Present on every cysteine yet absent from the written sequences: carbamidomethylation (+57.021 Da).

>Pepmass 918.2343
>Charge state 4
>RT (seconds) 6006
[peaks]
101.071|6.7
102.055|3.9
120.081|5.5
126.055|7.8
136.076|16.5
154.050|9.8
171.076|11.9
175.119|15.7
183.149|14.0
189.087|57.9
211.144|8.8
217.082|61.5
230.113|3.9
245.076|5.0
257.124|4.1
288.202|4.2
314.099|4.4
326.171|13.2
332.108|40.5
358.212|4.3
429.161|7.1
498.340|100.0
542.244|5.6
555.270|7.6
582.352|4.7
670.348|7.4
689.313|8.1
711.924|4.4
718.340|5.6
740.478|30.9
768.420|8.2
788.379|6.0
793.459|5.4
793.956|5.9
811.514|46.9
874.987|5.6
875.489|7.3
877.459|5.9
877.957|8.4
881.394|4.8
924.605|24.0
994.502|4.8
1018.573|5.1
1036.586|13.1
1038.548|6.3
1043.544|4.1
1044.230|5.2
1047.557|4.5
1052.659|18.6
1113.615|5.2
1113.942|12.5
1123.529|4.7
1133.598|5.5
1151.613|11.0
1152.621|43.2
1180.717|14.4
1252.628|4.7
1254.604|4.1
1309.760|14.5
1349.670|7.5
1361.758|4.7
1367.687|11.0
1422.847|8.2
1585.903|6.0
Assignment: SEDPLFVLEHSLPIDTQYYLEQQ[Deamidated]LAKPLLRI [possible, 45%]; alternatively SEDPLFVLEHSLPIDTQYYLEQ[Deamidated]QLAKPLLRI [possible, 45%]
Too few site-determining ions to place the modification firmly.
Ion assignments for the leading candidate: b2 (217.082) | a2 (189.087) | b3 (332.108) | Imm-Y (136.076) | y11 (1309.760) | internal DPL (326.171) | y28(3+) iso1 (1113.942) | b12 (1367.687) | y12 (1422.847) | y19(3+) (768.420) | b6 (689.313) | b12-H2O (1349.670) | y14(2+) iso1 (875.489) | b4 (429.161) | Imm-Q (101.071) | y17-NH3(2+) (1038.548) | y13 (1585.903) | b7 (788.379) | y13(2+) iso1 (793.956) | y14(2+) (874.987) | b5 (542.244) | internal PIDTQY (718.340) | Imm-F (120.081) | y13(2+) (793.459) | y28(3+) (1113.615) | y10-NH3(2+) (582.352) | y12(2+) (711.924) | b3-H2O (314.099) | internal PLF (358.212) | y2 (288.202) | b11 (1254.604) | Imm-E (102.055)

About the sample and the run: Origin (species): Homo sapiens. Fragmentation mode: HCD.